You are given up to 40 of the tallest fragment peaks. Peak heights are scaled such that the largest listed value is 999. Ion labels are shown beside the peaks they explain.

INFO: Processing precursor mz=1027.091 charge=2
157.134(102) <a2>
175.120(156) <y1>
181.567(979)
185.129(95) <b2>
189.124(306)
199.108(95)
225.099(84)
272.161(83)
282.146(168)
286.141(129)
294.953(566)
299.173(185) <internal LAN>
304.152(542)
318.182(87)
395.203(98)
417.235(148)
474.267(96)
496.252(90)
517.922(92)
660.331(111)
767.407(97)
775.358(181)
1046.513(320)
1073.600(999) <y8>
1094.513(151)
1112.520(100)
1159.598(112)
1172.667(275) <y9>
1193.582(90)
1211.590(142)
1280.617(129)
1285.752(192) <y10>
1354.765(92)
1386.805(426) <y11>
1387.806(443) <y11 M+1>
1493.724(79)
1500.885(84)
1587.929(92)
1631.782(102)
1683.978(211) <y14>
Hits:
1. ALANPSITLVPEEK(ac)ILFR (85%)
2. something else (15%)
Explained intensity: 36% | Cleavages seen: 7 of 17 | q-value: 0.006 | Neutral mass: 2052.167 Da | Peptide ends: one end was not made by the enzyme | Order not fixed by the main ion series: A1-L2, A3-N4, P5-I7, P11-F17

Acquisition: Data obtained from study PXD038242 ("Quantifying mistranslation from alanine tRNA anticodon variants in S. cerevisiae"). Source species: Saccharomyces cerevisiae. Experimental condition: material: cells; medium: medium lacking leucine and uracil. Peptides were produced with trypsin as the protease. Instrument: Orbitrap Eclipse, HCD.